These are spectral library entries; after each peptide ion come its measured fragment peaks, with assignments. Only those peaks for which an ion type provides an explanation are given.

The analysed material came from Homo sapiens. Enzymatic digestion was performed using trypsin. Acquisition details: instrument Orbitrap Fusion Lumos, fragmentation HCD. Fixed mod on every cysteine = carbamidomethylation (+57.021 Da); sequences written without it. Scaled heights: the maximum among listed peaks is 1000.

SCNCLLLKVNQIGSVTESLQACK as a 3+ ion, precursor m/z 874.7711
1179.567 | 1000 = y11;
936.446 | 755 = y8;
129.102 | 717 = y1-H2O;
248.070 | 564 = b2;
307.143 | 505 = y2;
378.181 | 499 = y3;
706.356 | 497 = y6;
506.240 | 352 = y4;
275.081 | 293 = CN internal;
835.399 | 285 = y7;
489.214 | 244 = y4-NH3;
1122.548 | 243 = y10;
619.324 | 240 = y5;
1292.647 | 225 = y12;
522.144 | 224 = b4;
173.128 | 221 = VT-CO internal;
243.109 | 221 = NQ internal;
388.165 | 197 = NCL internal;
1088.556 | 196 = b9;
1035.516 | 183 = y9;
242.186 | 168 = LK internal;
748.312 | 167 = b6;
147.112 | 166 = y1;
488.230 | 154 = y4-H2O;
201.123 | 147 = VT internal;
133.043 | 144 = imm C(cam);
501.250 | 143 = NCLL internal;
387.206 | 142 = CLL internal;
635.227 | 139 = b5;
861.398 | 135 = b7;
1330.665 | 133 = b11;
1202.600 | 132 = b10;
362.114 | 126 = b3;
731.290 | 122 = b6-NH3;
470.273 | 122 = KVNQ internal;
220.075 | 121 = a2;
1070.553 | 120 = b9-H2O;
274.122 | 119 = CL internal;
318.130 | 115 = TES internal;
1161.561 | 110 = y11-H2O;
1534.747 | 108 = y14
P(correct): 0.99

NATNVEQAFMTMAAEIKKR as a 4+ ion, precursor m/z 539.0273
120.081 | 1000 = imm F;
524.304 | 668 = y9^2;
815.508 | 598 = y7;
744.471 | 511 = y6;
589.823 | 481 = y10^2;
1047.596 | 408 = y9;
946.550 | 356 = y8;
500.247 | 342 = b5;
473.780 | 312 = y8^2;
175.119 | 310 = y1;
663.357 | 283 = y11^2;
673.435 | 246 = y5;
158.092 | 246 = a2;
544.394 | 214 = y4;
698.878 | 173 = y12^2;
754.395 | 171 = y13-NH3^2;
408.261 | 154 = y7^2;
186.087 | 148 = b2;
483.221 | 145 = b5-NH3
P(correct): 0.99